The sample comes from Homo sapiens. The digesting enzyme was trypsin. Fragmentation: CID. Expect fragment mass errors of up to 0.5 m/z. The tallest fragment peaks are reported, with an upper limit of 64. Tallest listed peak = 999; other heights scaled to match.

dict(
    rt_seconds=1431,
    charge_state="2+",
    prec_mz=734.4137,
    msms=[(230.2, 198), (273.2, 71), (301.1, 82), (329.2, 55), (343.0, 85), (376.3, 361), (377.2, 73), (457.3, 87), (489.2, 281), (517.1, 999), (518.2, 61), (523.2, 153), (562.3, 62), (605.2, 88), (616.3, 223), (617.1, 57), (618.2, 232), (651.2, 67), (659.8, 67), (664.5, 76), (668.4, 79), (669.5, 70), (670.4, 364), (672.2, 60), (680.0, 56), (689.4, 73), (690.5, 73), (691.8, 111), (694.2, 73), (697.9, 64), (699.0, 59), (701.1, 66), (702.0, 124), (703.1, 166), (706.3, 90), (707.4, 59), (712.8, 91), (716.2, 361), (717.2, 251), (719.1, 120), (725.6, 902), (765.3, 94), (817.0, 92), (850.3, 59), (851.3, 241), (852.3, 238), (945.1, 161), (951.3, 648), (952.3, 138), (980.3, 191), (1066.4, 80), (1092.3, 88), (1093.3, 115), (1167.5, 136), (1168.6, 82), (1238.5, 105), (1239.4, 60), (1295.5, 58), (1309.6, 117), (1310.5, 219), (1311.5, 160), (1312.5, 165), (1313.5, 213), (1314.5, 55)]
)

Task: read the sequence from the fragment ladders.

Neutral mass 1466.813 Da (precursor m/z 734.4137, 2+).

In the y series, reading runs from the C-terminus and begins at water plus a proton (19.018):
y1 376.3: +357.3 = K(+229.16)
y2 523.2: +146.9 = F
y3 651.2: +128.0 = Q
y4 765.3: +114.1 = N
y? 951.3: +186.0 = possibly W, or A + D, or E + G, or S + V (order not shown)
y? 1066.4: +115.1 = D
y? 1167.5: +101.1 = T
Step from the final y ion to the whole peptide (MH+): 300.3 = A with the terminal +229.16

Beginning at a proton (1.007), read the b ions from the N-terminus:
b1 301.1: +300.1 = A with the terminal +229.16
b3 517.1: +216.0 = possibly D + T, or E + S (order not shown)
b4 616.3: +99.2 = V
b5 703.1: +86.8 = S
b6 817.0: +113.9 = N
b7 945.1: +128.1 = Q
b8 1092.3: +147.2 = F
From the final b ion to the full peptide (MH+, water subtracted): 357.5 = K(+229.16)

The spectrum is assigned to (tmt)-ATDVSNQFK(tmt), calculated mass 1466.813 Da.

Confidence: 99%
Ions assigned: 273.2 (a1), 301.1 (b1), 376.3 (y1), 377.2 (y1 13C), 489.2 (a3), 517.1 (b3), 518.2 (b3 13C), 523.2 (y2), 616.3 (b4), 617.1 (b4 13C), 651.2 (y3), 703.1 (b5), 725.6 (precursor-H2O++), 765.3 (y4), 817.0 (b6), 945.1 (b7), 951.3 (y6), 952.3 (y6 13C), 1066.4 (y7), 1092.3 (b8), 1167.5 (y8), 1168.6 (y8 13C)